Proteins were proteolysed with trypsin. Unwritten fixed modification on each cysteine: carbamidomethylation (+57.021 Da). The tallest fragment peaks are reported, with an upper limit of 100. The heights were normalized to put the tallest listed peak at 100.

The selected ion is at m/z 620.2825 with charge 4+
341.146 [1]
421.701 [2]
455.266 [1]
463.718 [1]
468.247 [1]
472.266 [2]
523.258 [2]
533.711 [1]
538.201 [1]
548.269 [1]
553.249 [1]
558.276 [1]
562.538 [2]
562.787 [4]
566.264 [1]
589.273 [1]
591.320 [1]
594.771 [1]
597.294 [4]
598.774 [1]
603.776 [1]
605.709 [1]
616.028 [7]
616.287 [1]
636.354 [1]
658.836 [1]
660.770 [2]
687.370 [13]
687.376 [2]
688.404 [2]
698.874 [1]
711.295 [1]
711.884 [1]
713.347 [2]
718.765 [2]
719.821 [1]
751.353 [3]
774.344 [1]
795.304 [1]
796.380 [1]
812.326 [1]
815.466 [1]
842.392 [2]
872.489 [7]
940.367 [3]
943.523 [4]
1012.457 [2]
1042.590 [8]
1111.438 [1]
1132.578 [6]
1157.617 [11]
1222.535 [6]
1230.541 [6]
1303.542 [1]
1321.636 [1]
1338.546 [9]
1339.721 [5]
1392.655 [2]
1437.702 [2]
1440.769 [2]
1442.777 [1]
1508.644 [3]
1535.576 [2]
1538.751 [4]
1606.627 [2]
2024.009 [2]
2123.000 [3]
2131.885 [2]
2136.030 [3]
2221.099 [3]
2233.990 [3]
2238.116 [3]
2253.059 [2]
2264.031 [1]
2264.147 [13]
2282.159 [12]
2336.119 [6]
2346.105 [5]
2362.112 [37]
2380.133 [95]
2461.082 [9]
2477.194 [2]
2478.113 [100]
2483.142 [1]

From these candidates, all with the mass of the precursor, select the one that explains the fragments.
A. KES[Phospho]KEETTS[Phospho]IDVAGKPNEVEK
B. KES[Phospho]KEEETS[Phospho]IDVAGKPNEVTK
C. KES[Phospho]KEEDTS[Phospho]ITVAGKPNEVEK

B, which is KES[Phospho]KEEETS[Phospho]IDVAGKPNEVTK. Looking at matched b and y ions, we get 1 for A, 15 for B and 1 for C.

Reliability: fairly confident
Not ruled out: KES[Phospho]KEEET[Phospho]SIDVAGKPNEVTK [doubtful]
Marked peaks (first sequence): 341.146 -> internal-PNE, 421.701 -> b(7)-H3PO4++, 455.266 -> b(4)-H3PO4, 472.266 -> y(9)++, 616.028 -> p-NH3++++, 687.370 -> y(6), 711.295 -> b(18)+++, 713.347 -> b(6)-H3PO4, 718.765 -> b(11)++, 795.304 -> b(13)-NH3++, 815.466 -> y(7), 842.392 -> b(7)-H3PO4, 872.489 -> y(8), 940.367 -> b(7), 943.523 -> y(9), 1042.590 -> y(10), 1157.617 -> y(11), 1338.546 -> b(11)-H3PO4, 1339.721 -> y(13)-H3PO4, 1437.702 -> y(13), 1440.769 -> y(14)-H3PO4, 1508.644 -> b(13)-H3PO4, 1535.576 -> b(12), 1538.751 -> y(14), 1606.627 -> b(13), 2123.000 -> y(19)-H3PO4, 2131.885 -> b(18), 2478.113 -> p